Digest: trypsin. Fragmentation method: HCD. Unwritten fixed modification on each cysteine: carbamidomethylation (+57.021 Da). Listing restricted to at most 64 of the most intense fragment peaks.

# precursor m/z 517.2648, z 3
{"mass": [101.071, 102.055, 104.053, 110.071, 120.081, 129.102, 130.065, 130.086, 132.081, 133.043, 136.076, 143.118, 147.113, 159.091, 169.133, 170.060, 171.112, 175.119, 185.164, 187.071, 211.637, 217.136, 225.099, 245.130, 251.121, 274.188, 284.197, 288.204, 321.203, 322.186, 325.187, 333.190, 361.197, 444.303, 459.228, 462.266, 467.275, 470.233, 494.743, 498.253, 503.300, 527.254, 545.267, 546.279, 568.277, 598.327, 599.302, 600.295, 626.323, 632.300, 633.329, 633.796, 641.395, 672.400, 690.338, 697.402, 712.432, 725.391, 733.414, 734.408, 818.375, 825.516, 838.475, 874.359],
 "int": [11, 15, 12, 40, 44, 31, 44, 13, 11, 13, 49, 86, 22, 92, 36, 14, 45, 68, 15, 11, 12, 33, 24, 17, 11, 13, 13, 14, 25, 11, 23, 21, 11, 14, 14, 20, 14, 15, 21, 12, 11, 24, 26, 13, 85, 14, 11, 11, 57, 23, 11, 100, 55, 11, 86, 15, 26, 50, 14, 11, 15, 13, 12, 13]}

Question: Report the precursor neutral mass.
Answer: Computed: 1548.773 Da. Method: (m/z − 1.00728) × 3.

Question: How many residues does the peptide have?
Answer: It contains 13 residues.

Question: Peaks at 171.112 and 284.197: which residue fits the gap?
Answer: gap=113.085; residue=leucine or isoleucine (L/I); residue mass=113.084

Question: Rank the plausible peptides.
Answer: AVIMFANEDDIRR
Chance of being right: 99%

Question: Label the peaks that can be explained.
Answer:
175.119: y1
444.303: y3
459.228: y7++
494.743: y8++
568.277: y9++
633.796: y10++
690.338: y11++
171.112: b2
284.197: b3
143.118: a2
102.055: Imm-E
104.053: Imm-M
120.081: Imm-F

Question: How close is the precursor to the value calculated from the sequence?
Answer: Error +0.5 ppm vs. calculated m/z 517.2646.

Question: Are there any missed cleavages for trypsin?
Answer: Missed cleavage count: 1; located after R12.

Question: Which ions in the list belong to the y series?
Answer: y1, y3, y7, y8, y9, y10 and y11.